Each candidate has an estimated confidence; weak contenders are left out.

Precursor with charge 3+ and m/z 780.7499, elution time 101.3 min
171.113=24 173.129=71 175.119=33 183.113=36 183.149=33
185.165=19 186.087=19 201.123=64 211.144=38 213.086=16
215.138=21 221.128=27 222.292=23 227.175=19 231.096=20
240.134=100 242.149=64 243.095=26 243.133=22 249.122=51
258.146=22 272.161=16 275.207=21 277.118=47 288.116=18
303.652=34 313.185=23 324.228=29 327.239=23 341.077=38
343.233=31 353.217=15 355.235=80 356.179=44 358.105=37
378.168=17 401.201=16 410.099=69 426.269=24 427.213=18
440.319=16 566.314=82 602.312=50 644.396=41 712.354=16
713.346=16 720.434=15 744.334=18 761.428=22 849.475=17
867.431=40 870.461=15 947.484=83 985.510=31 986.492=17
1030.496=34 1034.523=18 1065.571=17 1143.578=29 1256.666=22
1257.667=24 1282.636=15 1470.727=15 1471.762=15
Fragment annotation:
y2 +KK: 275.207
y5 +PDD: 602.312
y7 +HQ: 867.431
y8 +Y: 1030.496
y9 +L: 1143.578
y10 +I: 1256.666
y15^2+: 870.461
b2 +VT: 201.123
b3 +G: 258.146
b10: 985.510
y6-H2O: 712.354
y6-NH3: 713.346
b2-H2O: 183.113
b3-H2O: 240.134
b4-H2O: 353.217
a2: 173.129
TGL internal: 272.161
TEG internal: 288.116
GLTE internal: 401.201
y10 isotope: 1257.667
Top candidate: VTGLTEGLVDVILYHQPDDKK
Certainty: 99%
Mods: none
Molecular formula: C105H170N26O34
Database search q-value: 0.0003
Protein match: Isoform 2 of Heterogeneous nuclear ribonucleoprotein R (HNRNPR, O43390-2)
Protein positions: 269-289
Species: Homo sapiens

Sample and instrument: The study's record names Caenorhabditis elegans and Homo sapiens. The digesting enzyme was trypsin. For these measurements the instrument was Q Exactive HF and fragmentation was done by HCD.